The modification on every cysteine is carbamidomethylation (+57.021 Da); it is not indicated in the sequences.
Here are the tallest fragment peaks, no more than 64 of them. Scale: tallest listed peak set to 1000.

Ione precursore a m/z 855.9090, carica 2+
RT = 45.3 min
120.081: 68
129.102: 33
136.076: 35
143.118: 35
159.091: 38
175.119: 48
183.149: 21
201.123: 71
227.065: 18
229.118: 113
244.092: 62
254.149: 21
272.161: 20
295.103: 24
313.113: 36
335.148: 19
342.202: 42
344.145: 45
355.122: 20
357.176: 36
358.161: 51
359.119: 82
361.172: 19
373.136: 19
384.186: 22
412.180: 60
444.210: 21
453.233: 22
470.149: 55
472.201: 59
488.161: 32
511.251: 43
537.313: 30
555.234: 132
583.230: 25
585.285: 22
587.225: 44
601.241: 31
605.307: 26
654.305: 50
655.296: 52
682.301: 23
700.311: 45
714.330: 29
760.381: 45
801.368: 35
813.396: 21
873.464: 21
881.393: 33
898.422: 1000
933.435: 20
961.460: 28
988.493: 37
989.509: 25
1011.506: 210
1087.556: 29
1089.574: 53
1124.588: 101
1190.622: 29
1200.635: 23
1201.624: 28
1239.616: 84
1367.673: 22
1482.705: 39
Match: VEDQDLLPFVGYCR [99%]
Elemental formula: C76H115N19O24S
Share of listed intensity explained: 71%
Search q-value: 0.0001
Protein's organism: Toxoplasma gondii
Residues whose order the peaks leave open: V1-E2, G11-Y12
Identified fragments: immonium F at 120.081, immonium Y at 136.076, y1 at 175.119, a2 at 201.123, b2 at 229.118, internal DQ at 244.092, y2 at 335.148, internal DLL at 342.202, b3 at 344.145, internal EDQ-H2O at 355.122, internal QDL at 357.176, internal DQD at 359.119, internal EDQ at 373.136, a4 at 444.210, b4 at 472.201, internal EDQD at 488.161, y4 at 555.234, b5 at 587.225, y5 at 654.305, b6-H2O at 682.301, b6 at 700.311, y6 at 801.368, b7 at 813.396, y7-NH3 at 881.393, y7 at 898.422, y8 at 1011.506, y9 at 1124.588, y10 at 1239.616, y11 at 1367.673, y12 at 1482.705

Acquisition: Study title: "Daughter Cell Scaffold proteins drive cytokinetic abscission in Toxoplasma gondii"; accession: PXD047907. organism=Toxoplasma gondii GT1. Recorded for this sample: material: tachyzoites. enzyme=trypsin. The instrument in this experiment was Q Exactive.